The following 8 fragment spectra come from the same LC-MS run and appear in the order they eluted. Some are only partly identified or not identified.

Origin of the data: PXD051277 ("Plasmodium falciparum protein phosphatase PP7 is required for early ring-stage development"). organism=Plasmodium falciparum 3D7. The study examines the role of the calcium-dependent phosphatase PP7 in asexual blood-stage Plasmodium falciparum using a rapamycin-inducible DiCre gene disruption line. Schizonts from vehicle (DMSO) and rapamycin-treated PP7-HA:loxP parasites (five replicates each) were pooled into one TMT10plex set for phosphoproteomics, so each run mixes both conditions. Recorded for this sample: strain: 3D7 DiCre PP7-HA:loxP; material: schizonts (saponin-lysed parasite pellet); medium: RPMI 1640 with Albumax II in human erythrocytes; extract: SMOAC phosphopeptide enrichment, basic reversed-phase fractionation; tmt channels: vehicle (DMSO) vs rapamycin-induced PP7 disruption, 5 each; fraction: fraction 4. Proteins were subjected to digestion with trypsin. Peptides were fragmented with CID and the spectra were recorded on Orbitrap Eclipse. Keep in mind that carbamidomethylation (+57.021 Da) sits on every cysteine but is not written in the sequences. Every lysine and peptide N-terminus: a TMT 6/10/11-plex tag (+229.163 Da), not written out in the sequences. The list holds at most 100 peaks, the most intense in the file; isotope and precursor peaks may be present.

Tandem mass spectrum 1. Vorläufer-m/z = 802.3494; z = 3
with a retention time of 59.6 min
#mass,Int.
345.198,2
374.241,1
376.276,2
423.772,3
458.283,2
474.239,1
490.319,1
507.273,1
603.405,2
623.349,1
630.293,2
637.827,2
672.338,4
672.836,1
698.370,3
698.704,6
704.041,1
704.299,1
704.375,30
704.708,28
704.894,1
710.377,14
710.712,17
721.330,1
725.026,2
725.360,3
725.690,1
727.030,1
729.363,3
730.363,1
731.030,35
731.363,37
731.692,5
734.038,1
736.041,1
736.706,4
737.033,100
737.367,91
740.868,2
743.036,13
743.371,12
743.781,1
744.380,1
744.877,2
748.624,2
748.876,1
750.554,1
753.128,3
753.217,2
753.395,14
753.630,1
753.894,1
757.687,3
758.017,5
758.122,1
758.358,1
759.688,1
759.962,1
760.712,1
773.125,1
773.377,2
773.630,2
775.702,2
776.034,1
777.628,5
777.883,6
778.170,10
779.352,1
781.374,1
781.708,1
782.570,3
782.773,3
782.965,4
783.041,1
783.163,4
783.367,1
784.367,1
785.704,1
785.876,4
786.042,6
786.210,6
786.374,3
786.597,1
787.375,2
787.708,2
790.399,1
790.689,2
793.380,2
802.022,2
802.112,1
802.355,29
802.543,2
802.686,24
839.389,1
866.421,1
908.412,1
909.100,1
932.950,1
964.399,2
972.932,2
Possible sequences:
- DESS[Phospho]VHS[Phospho]FNS[Phospho]SRLNK	40%
- DES[Phospho]SVHS[Phospho]FNS[Phospho]SRLNK	30%
- DESS[Phospho]VHS[Phospho]FNSS[Phospho]RLNK	10%
- DES[Phospho]SVHS[Phospho]FNSS[Phospho]RLNK	10%
Protein: Polyadenylate-binding protein-interacting protein 1, putative (PF3D7_1107300, Q8IIS9)
Protein positions: 1964-1978
Fragment ions under the best match:
| m/z | ion |
|---|---|
| 345.198 | b1 |
| 376.276 | y1 |
| 423.772 | y5++ |
| 458.283 | y6-H3PO4++ |
| 474.239 | b2 |
| 490.319 | y2 |
| 507.273 | y6++ |
| 603.405 | y3 |
| 630.293 | b4-H3PO4 |
| 637.827 | y8++ |
| 672.338 | y9-H3PO4++ |
| 672.836 | y9-H3PO4++ 13C |
| 721.330 | y9++ |
| 729.363 | b5-H3PO4 |
| 730.363 | b5-H3PO4 13C |
| 740.868 | y10-H3PO4++ |
| 790.399 | y11-H3PO4++ |
| 802.355 | parent+++ |
| 802.686 | parent+++ 13C |
| 839.389 | y11++ |
| 866.421 | b6-H3PO4 |
| 964.399 | b6 |

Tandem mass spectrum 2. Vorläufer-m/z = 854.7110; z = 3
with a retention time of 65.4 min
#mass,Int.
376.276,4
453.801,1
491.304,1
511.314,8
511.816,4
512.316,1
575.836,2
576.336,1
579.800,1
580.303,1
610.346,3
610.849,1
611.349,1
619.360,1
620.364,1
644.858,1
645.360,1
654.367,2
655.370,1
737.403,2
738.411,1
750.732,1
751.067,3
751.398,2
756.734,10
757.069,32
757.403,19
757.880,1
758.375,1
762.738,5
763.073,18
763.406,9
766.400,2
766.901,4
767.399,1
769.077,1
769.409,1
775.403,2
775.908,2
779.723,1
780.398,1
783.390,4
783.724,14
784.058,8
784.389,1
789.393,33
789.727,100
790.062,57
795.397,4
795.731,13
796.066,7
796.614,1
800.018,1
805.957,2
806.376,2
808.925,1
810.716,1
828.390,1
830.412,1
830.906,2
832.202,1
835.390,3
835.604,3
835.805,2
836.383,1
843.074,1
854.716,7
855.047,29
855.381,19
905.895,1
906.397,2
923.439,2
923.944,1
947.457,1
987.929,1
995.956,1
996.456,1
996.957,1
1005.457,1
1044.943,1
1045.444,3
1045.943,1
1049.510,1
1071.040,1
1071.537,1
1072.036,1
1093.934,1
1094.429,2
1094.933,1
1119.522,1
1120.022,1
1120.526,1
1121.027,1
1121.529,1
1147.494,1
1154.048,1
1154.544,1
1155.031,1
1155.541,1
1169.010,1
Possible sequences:
- RKYDES[Phospho]S[Phospho]QDT[Phospho]YDK	90%
Precursor error: +0.5 ppm
Cleavages seen: 6 of 12
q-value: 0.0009
Protein: Cyclin-dependent kinase 2 homolog (PF3D7_0417800, Q8I1Q9)
Protein positions: 140-152
Fragment ions:
| m/z | ion |
|---|---|
| 376.276 | y1 |
| 453.801 | b3++ |
| 491.304 | y2 |
| 511.314 | b4++ |
| 511.816 | b4++ 13C |
| 512.316 | b4++ 13C2 |
| 575.836 | b5++ |
| 576.336 | b5++ 13C |
| 610.346 | b6-H3PO4++ |
| 610.849 | b6-H3PO4++ 13C |
| 611.349 | b6-H3PO4++ 13C2 |
| 654.367 | y3 |
| 655.370 | y3 13C |
| 737.403 | y4-H3PO4 |
| 738.411 | y4-H3PO4 13C |
| 757.880 | b8-H3PO4++ |
| 762.738 | y9-NH3++ |
| 854.716 | parent+++ |
| 905.895 | b10-H3PO4++ |
| 906.397 | b10-H3PO4++ 13C |
| 1044.943 | b12-H3PO4++ |
| 1045.444 | b12-H3PO4++ 13C |
| 1045.943 | b12-H3PO4++ 13C2 |
| 1093.934 | b12++ |
| 1094.429 | b12++ 13C |
| 1094.933 | b12++ 13C2 |
| 1147.494 | y7-H3PO4 |

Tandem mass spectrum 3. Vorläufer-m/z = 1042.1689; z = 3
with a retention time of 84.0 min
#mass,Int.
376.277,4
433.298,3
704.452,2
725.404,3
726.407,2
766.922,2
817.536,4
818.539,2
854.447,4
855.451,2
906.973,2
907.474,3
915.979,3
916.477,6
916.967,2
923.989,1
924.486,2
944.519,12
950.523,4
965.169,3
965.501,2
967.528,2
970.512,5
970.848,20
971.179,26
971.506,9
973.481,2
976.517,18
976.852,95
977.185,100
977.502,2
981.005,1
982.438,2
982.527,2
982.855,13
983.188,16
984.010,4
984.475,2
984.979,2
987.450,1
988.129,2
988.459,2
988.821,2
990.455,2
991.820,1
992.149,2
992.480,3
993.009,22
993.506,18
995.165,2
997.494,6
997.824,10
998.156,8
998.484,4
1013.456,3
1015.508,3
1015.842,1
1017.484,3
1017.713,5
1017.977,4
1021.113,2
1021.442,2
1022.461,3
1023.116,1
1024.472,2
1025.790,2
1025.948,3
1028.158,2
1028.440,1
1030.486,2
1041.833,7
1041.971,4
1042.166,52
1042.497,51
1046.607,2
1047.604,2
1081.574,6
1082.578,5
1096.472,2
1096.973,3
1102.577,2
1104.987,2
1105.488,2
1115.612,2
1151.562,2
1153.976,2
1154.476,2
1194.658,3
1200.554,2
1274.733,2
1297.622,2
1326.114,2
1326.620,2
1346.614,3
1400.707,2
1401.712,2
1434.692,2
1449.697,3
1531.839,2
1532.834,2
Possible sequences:
- EKNS[Phospho]SEPS[Phospho]DVTHINIEYEGK picked at isotope +1	50%
- EKNSS[Phospho]EPS[Phospho]DVTHINIEYEGK picked at isotope +1	35%
Protein: AP2 domain transcription factor, putative (PF3D7_0802100, Q8IAM1)
Protein positions: 389-408
Fragment ions under the best match:
| m/z | ion |
|---|---|
| 376.277 | y1 |
| 433.298 | y2 |
| 725.404 | y4 |
| 726.407 | y4 13C |
| 854.447 | y5 |
| 855.451 | y5 13C |
| 906.973 | y14-H3PO4++ |
| 907.474 | y14-H3PO4++ 13C |
| 967.528 | y6 |
| 1013.456 | b13-NH3++ |
| 1041.833 | parent+++ |
| 1042.166 | parent+++ 13C |
| 1042.497 | parent+++ 13C2 |
| 1081.574 | y7 |
| 1082.578 | y7 13C |
| 1115.612 | b6-H3PO4 |
| 1194.658 | y8 |
| 1531.839 | y11 |
| 1532.834 | y11 13C |

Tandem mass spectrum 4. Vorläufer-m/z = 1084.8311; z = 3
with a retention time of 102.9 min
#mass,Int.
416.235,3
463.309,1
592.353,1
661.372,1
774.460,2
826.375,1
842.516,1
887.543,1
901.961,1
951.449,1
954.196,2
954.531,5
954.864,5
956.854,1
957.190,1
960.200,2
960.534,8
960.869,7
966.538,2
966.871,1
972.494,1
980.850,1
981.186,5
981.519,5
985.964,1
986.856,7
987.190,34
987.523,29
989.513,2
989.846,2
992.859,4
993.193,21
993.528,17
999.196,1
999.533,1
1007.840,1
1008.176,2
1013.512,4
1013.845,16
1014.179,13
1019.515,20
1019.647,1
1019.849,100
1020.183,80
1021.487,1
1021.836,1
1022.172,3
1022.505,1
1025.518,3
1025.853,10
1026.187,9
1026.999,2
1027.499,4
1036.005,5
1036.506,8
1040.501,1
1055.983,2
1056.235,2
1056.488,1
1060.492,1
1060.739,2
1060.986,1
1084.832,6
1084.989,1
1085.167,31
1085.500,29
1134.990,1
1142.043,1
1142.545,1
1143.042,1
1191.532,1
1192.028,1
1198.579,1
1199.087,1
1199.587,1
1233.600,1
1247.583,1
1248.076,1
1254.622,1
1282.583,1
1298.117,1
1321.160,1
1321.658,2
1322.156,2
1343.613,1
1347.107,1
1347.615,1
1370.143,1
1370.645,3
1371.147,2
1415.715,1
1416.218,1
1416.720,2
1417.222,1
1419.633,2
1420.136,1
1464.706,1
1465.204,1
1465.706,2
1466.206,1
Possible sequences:
- ADKS[Phospho]FCS[Phospho]EKS[Phospho]AEILS[Phospho]ESK	25%
- ADKS[Phospho]FCS[Phospho]EKS[Phospho]AEILSES[Phospho]K	20%
Fragment ions under the best match:
| m/z | ion |
|---|---|
| 416.235 | b2 |
| 463.309 | y2 |
| 592.353 | y3 |
| 661.372 | y4-H3PO4 |
| 774.460 | y5-H3PO4 |
| 842.516 | b4-H3PO4 |
| 887.543 | y6-H3PO4 |
| 901.961 | b9-H3PO4++ |
| 1084.832 | parent+++ |
| 1142.043 | b13-H3PO4++ |
| 1142.545 | b13-H3PO4++ 13C |
| 1143.042 | b13-H3PO4++ 13C2 |
| 1191.532 | y15-H3PO4++ |
| 1192.028 | y15-H3PO4++ 13C |
| 1198.579 | b14-H3PO4++ |
| 1199.087 | b14-H3PO4++ 13C |
| 1199.587 | b14-H3PO4++ 13C2 |
| 1247.583 | b6 |
| 1254.622 | y9-H3PO4 |
| 1370.143 | y16-H3PO4++ |

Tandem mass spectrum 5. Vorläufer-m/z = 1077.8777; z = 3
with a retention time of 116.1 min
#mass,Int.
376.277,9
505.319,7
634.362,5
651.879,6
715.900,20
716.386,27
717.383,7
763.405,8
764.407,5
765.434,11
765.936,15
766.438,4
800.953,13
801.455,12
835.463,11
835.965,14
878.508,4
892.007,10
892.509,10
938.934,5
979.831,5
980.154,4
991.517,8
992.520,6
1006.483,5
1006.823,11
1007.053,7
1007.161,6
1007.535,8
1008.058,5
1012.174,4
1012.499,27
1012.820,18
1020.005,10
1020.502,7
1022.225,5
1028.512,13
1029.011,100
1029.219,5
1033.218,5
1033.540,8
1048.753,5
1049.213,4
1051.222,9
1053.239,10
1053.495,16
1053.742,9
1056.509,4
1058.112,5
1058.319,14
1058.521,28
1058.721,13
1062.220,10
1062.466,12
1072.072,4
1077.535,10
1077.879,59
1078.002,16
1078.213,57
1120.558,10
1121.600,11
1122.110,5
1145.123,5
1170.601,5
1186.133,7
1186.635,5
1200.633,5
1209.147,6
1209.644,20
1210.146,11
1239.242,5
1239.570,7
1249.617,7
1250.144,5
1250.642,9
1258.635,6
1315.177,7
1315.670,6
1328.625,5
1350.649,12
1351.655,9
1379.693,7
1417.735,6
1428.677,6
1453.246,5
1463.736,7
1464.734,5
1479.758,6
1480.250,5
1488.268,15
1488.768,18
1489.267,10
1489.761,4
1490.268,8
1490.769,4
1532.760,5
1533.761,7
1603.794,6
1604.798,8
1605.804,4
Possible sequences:
- ASVNDEKVEVAS[Phospho]ITEEVEEEEK picked at isotope +1	99%
Cleavages seen: 11 of 21
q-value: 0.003
Protein: Antigen 332, DBL-like protein (PF3D7_1149000, Q8IHN4)
Protein positions: 1438-1459
Fragment ions:
| m/z | ion |
|---|---|
| 376.277 | y1 |
| 505.319 | y2 |
| 634.362 | y3 |
| 715.900 | b9++ |
| 763.405 | y4 |
| 764.407 | y4 13C |
| 765.434 | b10++ |
| 765.936 | b10++ 13C |
| 766.438 | b10++ 13C2 |
| 800.953 | b11++ |
| 801.455 | b11++ 13C |
| 835.463 | b12-H3PO4++ |
| 835.965 | b12-H3PO4++ 13C |
| 892.007 | b13-H3PO4++ |
| 892.509 | b13-H3PO4++ 13C |
| 991.517 | y6 |
| 992.520 | y6 13C |
| 1007.053 | b15-H3PO4++ |
| 1120.558 | y7 |
| 1209.147 | y17-H3PO4++ |
| 1209.644 | y17-H3PO4++ 13C |
| 1210.146 | y17-H3PO4++ 13C2 |
| 1250.144 | b19-H3PO4++ |
| 1250.642 | b19-H3PO4++ 13C |
| 1350.649 | y9 |
| 1351.655 | y9 13C |
| 1463.736 | y10 |
| 1464.734 | y10 13C |
| 1532.760 | y11-H3PO4 |
| 1533.761 | y11-H3PO4 13C |
| 1603.794 | y12-H3PO4 |
| 1604.798 | y12-H3PO4 13C |
| 1605.804 | y12-H3PO4 13C2 |

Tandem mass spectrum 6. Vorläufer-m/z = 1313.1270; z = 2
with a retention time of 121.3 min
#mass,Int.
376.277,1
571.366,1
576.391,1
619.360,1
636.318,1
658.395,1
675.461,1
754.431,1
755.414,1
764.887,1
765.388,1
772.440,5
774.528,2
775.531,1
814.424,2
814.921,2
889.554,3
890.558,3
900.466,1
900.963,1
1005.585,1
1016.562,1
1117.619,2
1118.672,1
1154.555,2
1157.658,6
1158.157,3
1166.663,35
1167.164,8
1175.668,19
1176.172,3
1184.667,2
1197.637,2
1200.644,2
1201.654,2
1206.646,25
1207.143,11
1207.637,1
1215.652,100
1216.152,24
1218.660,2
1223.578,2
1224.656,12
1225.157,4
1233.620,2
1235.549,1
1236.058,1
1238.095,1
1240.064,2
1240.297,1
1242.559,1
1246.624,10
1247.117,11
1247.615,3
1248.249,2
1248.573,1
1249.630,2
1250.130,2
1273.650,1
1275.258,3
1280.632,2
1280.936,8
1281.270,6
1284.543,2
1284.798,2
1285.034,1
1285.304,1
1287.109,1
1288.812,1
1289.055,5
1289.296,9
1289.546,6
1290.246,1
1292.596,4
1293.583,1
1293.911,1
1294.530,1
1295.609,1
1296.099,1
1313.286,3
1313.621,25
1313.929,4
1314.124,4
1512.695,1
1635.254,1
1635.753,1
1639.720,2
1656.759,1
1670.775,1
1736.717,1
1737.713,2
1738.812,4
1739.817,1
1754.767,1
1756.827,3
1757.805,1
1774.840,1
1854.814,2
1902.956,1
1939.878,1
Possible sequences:
- ENYS[Phospho]KS[Phospho]T[Phospho]IDDVVISK	25%
- ENY[Phospho]S[Phospho]KS[Phospho]TIDDVVISK	10%
- ENY[Phospho]S[Phospho]KST[Phospho]IDDVVISK	5%
- ENY[Phospho]SKS[Phospho]T[Phospho]IDDVVISK	5%
Fragment ions under the best match:
| m/z | ion |
|---|---|
| 376.277 | y1 |
| 576.391 | y3 |
| 636.318 | b3 |
| 675.461 | y4 |
| 774.528 | y5 |
| 775.531 | y5 13C |
| 889.554 | y6 |
| 890.558 | y6 13C |
| 1736.717 | b9 |
| 1737.713 | b9 13C |

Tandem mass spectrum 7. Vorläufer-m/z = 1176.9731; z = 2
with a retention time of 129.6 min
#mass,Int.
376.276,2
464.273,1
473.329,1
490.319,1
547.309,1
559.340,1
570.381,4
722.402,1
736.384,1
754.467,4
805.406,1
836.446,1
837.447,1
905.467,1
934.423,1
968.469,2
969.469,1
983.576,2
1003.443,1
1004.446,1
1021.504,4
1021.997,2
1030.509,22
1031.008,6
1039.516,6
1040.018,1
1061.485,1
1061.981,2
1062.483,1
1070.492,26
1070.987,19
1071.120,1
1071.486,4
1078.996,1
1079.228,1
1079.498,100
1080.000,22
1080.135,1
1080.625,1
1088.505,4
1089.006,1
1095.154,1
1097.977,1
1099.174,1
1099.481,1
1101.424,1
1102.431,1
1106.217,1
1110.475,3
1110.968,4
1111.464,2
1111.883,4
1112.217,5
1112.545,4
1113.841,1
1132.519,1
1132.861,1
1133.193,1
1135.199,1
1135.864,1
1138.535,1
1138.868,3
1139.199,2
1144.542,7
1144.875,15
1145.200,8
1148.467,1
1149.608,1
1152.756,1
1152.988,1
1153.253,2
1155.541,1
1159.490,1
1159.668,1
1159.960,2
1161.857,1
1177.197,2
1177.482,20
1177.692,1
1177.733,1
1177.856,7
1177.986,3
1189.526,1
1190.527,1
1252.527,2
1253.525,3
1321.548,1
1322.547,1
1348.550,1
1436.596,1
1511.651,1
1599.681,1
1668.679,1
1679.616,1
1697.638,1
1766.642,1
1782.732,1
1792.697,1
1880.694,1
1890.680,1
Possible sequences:
- AYTGNS[Phospho]YWS[Phospho]NYS[Phospho]NK	65%
- AYTGNS[Phospho]YWSNY[Phospho]S[Phospho]NK	10%
- AYTGNS[Phospho]YWS[Phospho]NY[Phospho]SNK	5%
Fragment ions under the best match:
| m/z | ion |
|---|---|
| 376.276 | y1 |
| 464.273 | b2 |
| 490.319 | y2 |
| 547.309 | b3-H2O |
| 559.340 | y3-H3PO4 |
| 722.402 | y4-H3PO4 |
| 736.384 | b5 |
| 805.406 | b6-H3PO4 |
| 836.446 | y5-H3PO4 |
| 837.447 | y5-H3PO4 13C |
| 934.423 | y5 |
| 968.469 | b7-H3PO4 |
| 969.469 | b7-H3PO4 13C |
| 1003.443 | y6-H3PO4 |
| 1004.446 | y6-H3PO4 13C |
| 1101.424 | y6 |
| 1102.431 | y6 13C |
| 1189.526 | y7-H3PO4 |
| 1190.527 | y7-H3PO4 13C |
| 1252.527 | b8 |
| 1253.525 | b8 13C |
| 1321.548 | b9-H3PO4 |
| 1679.616 | b11-NH3 |

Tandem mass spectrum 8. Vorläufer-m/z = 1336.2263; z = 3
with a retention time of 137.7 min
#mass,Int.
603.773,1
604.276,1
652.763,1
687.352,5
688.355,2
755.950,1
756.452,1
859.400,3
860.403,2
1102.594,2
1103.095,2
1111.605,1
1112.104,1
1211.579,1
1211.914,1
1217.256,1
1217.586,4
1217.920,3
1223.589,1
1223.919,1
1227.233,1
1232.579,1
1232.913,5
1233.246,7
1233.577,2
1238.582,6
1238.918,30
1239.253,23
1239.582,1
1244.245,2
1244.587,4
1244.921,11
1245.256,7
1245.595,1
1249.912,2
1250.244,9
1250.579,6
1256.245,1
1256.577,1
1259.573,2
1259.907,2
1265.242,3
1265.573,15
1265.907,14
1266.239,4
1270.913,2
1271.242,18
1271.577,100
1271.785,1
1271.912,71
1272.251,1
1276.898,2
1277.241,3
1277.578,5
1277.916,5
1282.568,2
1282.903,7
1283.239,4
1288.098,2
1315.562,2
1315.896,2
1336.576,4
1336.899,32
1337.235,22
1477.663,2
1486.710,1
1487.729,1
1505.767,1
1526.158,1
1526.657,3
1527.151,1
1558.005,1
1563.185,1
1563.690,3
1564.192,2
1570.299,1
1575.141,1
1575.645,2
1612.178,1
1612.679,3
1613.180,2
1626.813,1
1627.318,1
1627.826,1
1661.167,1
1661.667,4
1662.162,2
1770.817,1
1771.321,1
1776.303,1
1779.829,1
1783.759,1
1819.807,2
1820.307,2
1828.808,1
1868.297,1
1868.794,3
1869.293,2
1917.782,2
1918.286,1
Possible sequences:
- DNLDGDSNAIIESINEVM[Oxidation]NAEDAS[Phospho]S[Phospho]VS[Phospho]ERRDR	30%
Fragment ions:
| m/z | ion |
|---|---|
| 652.763 | y10-H3PO4++ |
| 687.352 | b4 |
| 688.355 | b4 13C |
| 859.400 | b6 |
| 860.403 | b6 13C |
| 1486.710 | b12 |